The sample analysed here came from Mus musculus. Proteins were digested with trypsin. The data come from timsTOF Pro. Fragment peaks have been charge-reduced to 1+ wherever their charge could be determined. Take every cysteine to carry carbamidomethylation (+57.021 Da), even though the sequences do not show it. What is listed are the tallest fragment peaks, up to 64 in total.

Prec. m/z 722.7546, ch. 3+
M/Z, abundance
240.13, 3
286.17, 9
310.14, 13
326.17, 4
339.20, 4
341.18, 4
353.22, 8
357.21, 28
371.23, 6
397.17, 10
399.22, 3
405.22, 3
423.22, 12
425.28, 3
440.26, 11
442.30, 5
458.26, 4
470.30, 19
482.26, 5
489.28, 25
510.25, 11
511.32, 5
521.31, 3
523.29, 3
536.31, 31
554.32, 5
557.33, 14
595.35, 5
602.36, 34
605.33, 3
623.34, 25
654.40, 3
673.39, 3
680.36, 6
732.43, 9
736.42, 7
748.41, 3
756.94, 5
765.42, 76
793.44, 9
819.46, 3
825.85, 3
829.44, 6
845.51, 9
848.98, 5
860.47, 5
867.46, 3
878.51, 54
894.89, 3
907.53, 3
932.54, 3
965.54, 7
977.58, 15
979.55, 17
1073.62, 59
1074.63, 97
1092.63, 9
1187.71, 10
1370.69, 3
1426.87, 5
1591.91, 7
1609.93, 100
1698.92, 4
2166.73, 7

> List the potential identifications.
SVVALSPPDLLPVLYLSLNR
Estimated confidence: 99%

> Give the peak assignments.
489.28 -> y4 | 602.36 -> y5 | 765.42 -> y6 | 878.51 -> y7 | 977.58 -> y8 | 1074.63 -> y9 | 1187.71 -> y10 | 756.94 -> y13++ | 1609.93 -> y14 | 848.98 -> y15++ | 286.17 -> b3 | 357.21 -> b4 | 470.30 -> b5 | 557.33 -> b6 | 979.55 -> b10 | 1092.63 -> b11 | 748.41 -> y6-NH3 | 1591.91 -> y14-H2O | 932.54 -> y17-NH3++ | 339.20 -> b4-H2O | 442.30 -> a5 | 310.14 -> internal PPD | 326.17 -> internal PDL | 371.23 -> internal VALS | 397.17 -> internal SPPD | 423.22 -> internal PPDL | 536.31 -> internal PPDLL | 673.39 -> internal PVLYLS

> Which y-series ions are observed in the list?
y4, y5, y6, y7, y8, y9, y10, y13, y14 and y15.

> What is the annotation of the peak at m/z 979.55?
That peak, m/z 979.55, is b10: the first 10 residues (SVVALSPPDL), charge 1+.